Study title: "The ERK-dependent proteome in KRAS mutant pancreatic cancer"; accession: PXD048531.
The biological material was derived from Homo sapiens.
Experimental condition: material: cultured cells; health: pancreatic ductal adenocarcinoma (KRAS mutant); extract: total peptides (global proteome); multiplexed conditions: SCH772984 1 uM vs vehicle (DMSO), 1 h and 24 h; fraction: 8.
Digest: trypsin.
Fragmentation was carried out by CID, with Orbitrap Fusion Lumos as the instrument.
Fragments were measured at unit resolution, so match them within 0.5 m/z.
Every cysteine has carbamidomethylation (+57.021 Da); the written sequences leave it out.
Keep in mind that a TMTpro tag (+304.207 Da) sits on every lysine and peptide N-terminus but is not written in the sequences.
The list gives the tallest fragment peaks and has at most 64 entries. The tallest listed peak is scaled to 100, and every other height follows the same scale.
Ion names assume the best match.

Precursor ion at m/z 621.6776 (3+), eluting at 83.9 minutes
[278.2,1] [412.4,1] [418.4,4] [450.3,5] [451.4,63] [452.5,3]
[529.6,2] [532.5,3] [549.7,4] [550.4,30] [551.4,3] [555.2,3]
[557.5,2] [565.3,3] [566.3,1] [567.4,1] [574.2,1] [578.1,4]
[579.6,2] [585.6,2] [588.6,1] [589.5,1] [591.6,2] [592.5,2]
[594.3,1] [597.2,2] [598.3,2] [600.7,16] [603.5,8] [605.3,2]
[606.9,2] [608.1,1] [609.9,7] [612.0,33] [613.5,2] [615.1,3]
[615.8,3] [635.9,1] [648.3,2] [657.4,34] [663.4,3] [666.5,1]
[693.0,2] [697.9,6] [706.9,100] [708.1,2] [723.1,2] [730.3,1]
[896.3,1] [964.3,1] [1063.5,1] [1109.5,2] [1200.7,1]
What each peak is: 451.4 is y1 +K, 550.4 is y2 +V, 663.4 is y3 +L, 418.4 is b1 +I, 565.3 is b2 +F, 600.7 is b8 2+, 657.4 is b9 2+ +L, 706.9 is b10 2+ +V, 532.5 is y2-H2O, 697.9 is b10-H2O 2+, 615.8 is precursor-H2O 3+, 452.5 is y1 13C, 551.4 is y2 13C, 566.3 is b2 13C
Ranked matches:
1) IFTGSDDCLVK, very high
Modifications: only the fixed ones
Chemical formula: C70[13C]14H137N15[15N]4O25S
Precursor error: +0.3 ppm
Residues whose order the peaks leave open: T3-C8